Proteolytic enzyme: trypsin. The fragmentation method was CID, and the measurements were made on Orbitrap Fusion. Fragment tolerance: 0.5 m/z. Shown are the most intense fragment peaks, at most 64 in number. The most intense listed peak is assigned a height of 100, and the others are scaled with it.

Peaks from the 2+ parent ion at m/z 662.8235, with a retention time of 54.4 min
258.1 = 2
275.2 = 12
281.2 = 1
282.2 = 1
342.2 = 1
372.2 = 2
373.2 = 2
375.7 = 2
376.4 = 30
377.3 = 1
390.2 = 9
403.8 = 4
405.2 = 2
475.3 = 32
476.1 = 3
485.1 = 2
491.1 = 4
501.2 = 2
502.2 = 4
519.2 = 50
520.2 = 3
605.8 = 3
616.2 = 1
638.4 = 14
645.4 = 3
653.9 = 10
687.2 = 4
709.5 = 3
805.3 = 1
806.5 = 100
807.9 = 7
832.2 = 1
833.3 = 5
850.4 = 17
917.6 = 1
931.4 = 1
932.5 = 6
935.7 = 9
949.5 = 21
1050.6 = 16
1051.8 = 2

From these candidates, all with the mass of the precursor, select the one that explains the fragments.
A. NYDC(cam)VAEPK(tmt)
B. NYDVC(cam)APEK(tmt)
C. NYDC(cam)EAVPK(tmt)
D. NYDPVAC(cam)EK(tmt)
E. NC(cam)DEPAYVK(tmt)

Option E: NC(cam)DEPAYVK(tmt). The b and y ion matches total 4 for A, 5 for B, 4 for C, 4 for D and 16 for E.

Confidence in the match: high, 99%
Fragment annotation:
376.4 y1
475.3 y2
638.4 y3
709.5 y4
806.5 y5
403.8 y5++
935.7 y6
1050.6 y7
605.8 y8++
275.2 b2
390.2 b3
519.2 b4
687.2 b6
850.4 b7
949.5 b8
917.6 y6-H2O
258.1 b2-NH3
372.2 b3-H2O
501.2 b4-H2O
502.2 b4-NH3
833.3 b7-NH3
931.4 b8-H2O
932.5 b8-NH3
491.1 a4
653.9 precursor-H2O++
377.3 y1 isotope
476.1 y2 isotope
520.2 b4 isotope
1051.8 y7 isotope